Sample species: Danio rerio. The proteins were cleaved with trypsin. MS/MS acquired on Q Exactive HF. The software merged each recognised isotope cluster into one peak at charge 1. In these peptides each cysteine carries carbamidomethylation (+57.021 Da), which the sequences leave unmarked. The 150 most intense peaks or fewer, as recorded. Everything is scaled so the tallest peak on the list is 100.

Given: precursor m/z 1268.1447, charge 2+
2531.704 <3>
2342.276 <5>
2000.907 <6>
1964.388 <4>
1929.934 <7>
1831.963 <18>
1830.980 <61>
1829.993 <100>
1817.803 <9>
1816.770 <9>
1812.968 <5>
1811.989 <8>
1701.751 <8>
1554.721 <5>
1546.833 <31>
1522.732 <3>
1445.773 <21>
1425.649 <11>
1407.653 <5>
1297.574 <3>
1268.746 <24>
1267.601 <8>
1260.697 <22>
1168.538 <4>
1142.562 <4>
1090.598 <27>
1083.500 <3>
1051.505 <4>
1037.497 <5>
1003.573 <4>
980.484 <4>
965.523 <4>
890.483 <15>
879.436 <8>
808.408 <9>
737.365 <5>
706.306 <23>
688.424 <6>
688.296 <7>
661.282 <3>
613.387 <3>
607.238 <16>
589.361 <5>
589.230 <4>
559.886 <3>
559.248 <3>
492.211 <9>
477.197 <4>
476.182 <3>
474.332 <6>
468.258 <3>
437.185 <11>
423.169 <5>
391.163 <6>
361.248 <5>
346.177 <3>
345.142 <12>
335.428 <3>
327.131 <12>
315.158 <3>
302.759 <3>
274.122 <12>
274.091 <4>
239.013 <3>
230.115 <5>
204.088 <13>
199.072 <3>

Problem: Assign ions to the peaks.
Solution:
- y3, 361.248
- y4, 474.332
- y5, 589.361
- y6, 688.424
- y8, 890.483
- y9, 1003.573
- y10, 1090.598
- y12, 1260.697
- y14, 1445.773
- y15, 1546.833
- y18, 1829.993
- b3, 345.142
- b4, 492.211
- b5, 607.238
- b6, 706.306
- y18-H2O, 1811.989
- y18-NH3, 1812.968
- b2-H2O, 199.072
- b3-H2O, 327.131
- b5-H2O, 589.230
- b6-H2O, 688.296
- b19-NH3, 1929.934
- int TQ, 230.115
- int QFD, 391.163

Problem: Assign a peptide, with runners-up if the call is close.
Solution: DTQFDVPSVTGQGISISDVDLTLK, firm

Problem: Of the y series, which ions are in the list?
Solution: y3, y4, y5, y6, y8, y9, y10, y12, y14, y15 and y18.